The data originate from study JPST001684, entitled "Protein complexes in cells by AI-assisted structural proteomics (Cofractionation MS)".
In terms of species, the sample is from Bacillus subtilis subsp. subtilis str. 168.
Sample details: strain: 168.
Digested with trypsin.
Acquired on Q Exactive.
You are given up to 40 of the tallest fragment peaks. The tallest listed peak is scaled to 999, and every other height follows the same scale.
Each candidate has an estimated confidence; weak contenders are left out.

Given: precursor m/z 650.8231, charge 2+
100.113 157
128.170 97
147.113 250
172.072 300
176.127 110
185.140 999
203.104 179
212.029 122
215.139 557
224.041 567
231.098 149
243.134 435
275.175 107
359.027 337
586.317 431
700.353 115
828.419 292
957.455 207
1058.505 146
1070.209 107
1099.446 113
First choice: IETEGANPAE(me)QK (85%) or something else (15%)
Mods: methylation on E10; Formula: C54H89N15O22; Calculated monoisotopic mass: 1299.6307 Da; Precursor error: +0.8 ppm; Bond coverage: 7 of 11; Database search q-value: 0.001; Observed mass: 1299.632 Da; Residues whose order the peaks leave open: I1-E2, G5-A6, P8-E10
Ions assigned: 147.113 [y1+], 203.104 [internal ET-CO], 215.139 [a2+], 231.098 [internal ET], 243.134 [b2+], 275.175 [y2+], 586.317 [y5+], 700.353 [y6+], 828.419 [y8+], 957.455 [y9+], 1058.505 [y10+]